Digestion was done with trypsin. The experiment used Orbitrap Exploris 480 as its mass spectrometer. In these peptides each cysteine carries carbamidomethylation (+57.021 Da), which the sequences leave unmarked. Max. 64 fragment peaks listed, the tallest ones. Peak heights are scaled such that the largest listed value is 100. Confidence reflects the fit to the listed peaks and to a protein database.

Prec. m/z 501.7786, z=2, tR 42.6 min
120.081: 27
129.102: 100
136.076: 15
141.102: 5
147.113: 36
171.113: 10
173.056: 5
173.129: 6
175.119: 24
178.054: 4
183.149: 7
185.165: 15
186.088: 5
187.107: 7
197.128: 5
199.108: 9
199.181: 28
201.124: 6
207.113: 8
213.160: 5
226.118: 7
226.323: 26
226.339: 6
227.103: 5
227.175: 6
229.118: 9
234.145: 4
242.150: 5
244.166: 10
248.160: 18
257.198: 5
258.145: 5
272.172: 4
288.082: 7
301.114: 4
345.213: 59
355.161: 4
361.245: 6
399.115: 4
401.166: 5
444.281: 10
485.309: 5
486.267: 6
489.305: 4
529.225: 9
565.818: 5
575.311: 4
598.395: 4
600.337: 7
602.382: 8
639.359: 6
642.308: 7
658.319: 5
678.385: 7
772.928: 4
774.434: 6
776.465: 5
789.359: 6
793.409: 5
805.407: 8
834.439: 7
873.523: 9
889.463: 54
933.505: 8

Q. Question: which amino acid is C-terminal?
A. K = lysine.

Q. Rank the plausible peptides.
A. IN[Deamidated]GDLQITK
Match confidence: 99%

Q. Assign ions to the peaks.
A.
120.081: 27 ?
129.102: 100 y1-H2O
136.076: 15 ?
141.102: 5 ?
147.113: 36 y1
171.113: 10 ?
173.056: 5 ?
173.129: 6 ?
175.119: 24 ?
178.054: 4 ?
183.149: 7 ?
185.165: 15 ?
186.088: 5 ?
187.107: 7 ?
197.128: 5 ?
199.108: 9 ?
199.181: 28 ?
201.124: 6 a2
207.113: 8 ?
213.160: 5 ?
226.118: 7 ?
226.323: 26 ?
226.339: 6 ?
227.103: 5 ?
227.175: 6 ?
229.118: 9 b2
234.145: 4 ?
242.150: 5 ?
244.166: 10 ?
248.160: 18 y2
257.198: 5 ?
258.145: 5 a3
272.172: 4 ?
288.082: 7 int. N[Deamidated]GD
301.114: 4 ?
345.213: 59 ?
355.161: 4 ?
361.245: 6 y3
399.115: 4 ?
401.166: 5 b4
444.281: 10 ?
485.309: 5 ?
486.267: 6 ?
489.305: 4 y4
529.225: 9 ?
565.818: 5 ?
575.311: 4 ?
598.395: 4 ?
600.337: 7 ?
602.382: 8 y5
639.359: 6 ?
642.308: 7 b6
658.319: 5 ?
678.385: 7 ?
772.928: 4 ?
774.434: 6 y7
776.465: 5 ?
789.359: 6 ?
793.409: 5 ?
805.407: 8 ?
834.439: 7 ?
873.523: 9 ?
889.463: 54 y8
933.505: 8 ?

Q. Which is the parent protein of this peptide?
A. Galectin (Lgalsl, B4F7A3), residues 334 to 342.

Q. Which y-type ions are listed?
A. y1, y2, y3, y4, y5, y7 and y8.

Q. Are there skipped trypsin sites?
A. Missed cleavages: none.

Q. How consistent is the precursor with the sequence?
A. Since the calculated m/z is 501.7769, the error works out to +3.3 ppm.